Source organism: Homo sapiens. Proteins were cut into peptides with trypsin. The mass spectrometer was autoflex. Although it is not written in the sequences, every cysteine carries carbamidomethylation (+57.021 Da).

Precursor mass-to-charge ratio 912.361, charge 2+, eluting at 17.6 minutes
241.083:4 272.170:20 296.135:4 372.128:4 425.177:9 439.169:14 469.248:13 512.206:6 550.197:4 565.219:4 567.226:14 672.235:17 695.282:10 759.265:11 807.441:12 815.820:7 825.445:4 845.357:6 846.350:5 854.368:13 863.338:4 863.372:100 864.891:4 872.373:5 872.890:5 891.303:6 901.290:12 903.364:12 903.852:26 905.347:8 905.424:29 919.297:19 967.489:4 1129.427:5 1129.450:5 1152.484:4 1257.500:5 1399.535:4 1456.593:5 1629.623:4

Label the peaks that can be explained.
272.170 y2; 439.169 y3; 567.226 y4; 695.282 y5; 905.424 y7; 1152.484 y9; 1399.535 y11; 1629.623 y13; 296.135 b3; 425.177 b4; 512.206 b5; 672.235 b6; 759.265 b7; 919.297 b8; 1129.450 b10; 565.219 b10^2+; 1257.500 b11; 469.248 y4-H3PO4; 550.197 y4-NH3; 807.441 y7-H3PO4; 967.489 y8-H3PO4; 901.290 b8-H2O; 891.303 a8; 863.372 precursor-H3PO4^2+; 903.364 precursor-H2O^2+; 903.852 precursor-NH3^2+

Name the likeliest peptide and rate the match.
GHTESCSCPLQQS[Phospho]PR (very strong)

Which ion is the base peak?
m/z 863.372 is labelled precursor-H3PO4^2+, which refers to the whole peptide after loss of phosphoric acid.